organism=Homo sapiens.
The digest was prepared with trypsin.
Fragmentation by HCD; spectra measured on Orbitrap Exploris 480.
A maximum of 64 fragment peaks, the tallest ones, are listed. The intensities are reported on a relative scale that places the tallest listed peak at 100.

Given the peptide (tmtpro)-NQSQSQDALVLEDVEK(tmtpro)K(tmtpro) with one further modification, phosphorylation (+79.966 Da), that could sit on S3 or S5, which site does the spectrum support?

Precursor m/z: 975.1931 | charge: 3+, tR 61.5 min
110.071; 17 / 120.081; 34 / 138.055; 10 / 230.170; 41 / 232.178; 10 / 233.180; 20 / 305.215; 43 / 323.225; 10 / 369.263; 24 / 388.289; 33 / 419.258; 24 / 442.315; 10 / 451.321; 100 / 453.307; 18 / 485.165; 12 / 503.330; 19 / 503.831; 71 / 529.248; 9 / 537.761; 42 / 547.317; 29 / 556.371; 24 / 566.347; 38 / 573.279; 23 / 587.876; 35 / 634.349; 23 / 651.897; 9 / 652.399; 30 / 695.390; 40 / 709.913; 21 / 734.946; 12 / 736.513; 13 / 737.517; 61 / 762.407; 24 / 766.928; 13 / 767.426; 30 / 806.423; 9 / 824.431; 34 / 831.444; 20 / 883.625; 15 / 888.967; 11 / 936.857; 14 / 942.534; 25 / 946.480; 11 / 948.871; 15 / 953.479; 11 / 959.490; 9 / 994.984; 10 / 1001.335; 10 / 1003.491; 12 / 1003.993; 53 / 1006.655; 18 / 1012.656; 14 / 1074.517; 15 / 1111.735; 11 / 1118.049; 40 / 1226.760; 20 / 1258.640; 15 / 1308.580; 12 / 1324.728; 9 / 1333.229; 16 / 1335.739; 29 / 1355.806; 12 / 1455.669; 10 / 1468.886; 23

The modification is assigned to S5: (tmtpro)-NQSQS(ph)QDALVLEDVEK(tmtpro)K(tmtpro). Localization to S5 is in line with b3 at 634.349 and b4 at 762.407; localization to S3 is not.

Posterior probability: 0.99
Labelled peaks: 451.32 y1; 305.22 intact tag; 547.32 b2; 942.53 precursor-H3PO4³⁺; 419.26 b1; 556.37 y4²⁺; 762.41 b4; 634.35 b3; 1468.89 y7; 1226.76 y5; 1258.64 b9-H3PO4; 883.63 y2; 1074.52 b7-H3PO4; 1012.66 y3; 734.95 y7²⁺; 1355.81 y6; 1111.74 y4; 442.32 y2²⁺; 1455.67 b10; 959.49 b6-H3PO4